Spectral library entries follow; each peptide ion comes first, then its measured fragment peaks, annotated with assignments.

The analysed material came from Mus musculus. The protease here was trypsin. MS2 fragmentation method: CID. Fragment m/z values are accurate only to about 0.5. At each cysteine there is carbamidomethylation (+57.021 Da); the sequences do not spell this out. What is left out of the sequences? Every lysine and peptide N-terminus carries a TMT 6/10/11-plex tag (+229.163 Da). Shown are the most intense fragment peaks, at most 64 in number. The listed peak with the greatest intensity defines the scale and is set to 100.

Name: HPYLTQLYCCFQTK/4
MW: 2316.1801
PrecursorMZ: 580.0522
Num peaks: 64
230.24 3
279.11 13
280.12 8
281.16 3
367.41 3
370.74 3
376.24 18 y1
377.20 8
394.12 3
416.06 4
461.98 3
469.37 4
474.95 4
477.21 14 y2
485.35 6
487.07 5
489.12 4
492.51 10
493.55 8
504.24 3
513.84 11
519.66 34
522.67 5
527.83 12
534.48 10
539.80 3
541.68 34 b7++
554.24 8
556.07 4
559.03 3
559.82 3
561.01 3
562.20 5
562.82 3
564.87 6
566.98 9
568.38 3
570.42 3
571.39 83
574.13 11
587.24 4
605.34 7 y3
609.35 10 b3-H2O or y7-H2O++
614.51 13 b8-H2O++
615.77 3
623.53 11 b8++
626.12 4
640.51 3
642.10 4
645.17 6
646.82 3
648.06 20
665.91 4
672.57 19
682.75 6
703.49 8
720.85 3
730.11 100 y9-H2O++
737.65 5
780.25 3
783.25 12 b10++
784.19 17
856.70 4
857.51 4
Estimated confidence: firm, 99%